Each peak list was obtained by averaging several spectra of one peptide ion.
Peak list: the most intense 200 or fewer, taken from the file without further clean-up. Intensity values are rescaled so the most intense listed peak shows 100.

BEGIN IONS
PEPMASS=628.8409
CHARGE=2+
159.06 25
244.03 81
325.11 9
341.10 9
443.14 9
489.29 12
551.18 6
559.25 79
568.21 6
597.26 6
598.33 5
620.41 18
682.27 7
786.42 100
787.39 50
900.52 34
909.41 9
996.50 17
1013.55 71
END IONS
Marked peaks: 559.25: y5, 786.42: y7, 1013.55: y9, 244.03: b2, 996.50: y9-NH3, 568.21: b5-NH3, 443.14: a4, 341.10: b3-NH3 or y3-H2O, 159.06: W immonium, 787.39: y7 iso1
Top candidate: GWNLNLAELAR
Reliability: very likely, 90%
Explained intensity: 81%
Order taken from the database: G1-W2, N3-L4, N5-L6, A7-R11

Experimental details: organism=Zea mays. The peptide ions were fragmented by HCD. Expect fragment mass errors of up to 0.5 m/z.